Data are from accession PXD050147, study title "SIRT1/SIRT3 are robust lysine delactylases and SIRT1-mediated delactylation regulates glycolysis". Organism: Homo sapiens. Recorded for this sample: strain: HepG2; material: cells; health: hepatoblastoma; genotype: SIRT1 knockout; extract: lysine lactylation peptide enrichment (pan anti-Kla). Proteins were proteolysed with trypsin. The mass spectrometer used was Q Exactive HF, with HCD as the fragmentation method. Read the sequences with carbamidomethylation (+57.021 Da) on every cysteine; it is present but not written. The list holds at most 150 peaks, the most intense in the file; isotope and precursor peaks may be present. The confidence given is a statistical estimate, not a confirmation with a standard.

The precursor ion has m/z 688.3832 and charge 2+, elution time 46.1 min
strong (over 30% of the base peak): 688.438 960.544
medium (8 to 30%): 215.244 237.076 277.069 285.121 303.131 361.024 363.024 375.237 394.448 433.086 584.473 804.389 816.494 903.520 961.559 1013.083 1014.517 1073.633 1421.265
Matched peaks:
* 375.237 = y2
* 816.494 = y6
* 903.520 = y7
* 960.544 = y8
* 1073.633 = y9
* 303.131 = b3
* 285.121 = b3-18
Ranked matches:
  SSQIGSSQLLK[Lactyl]R: 0.40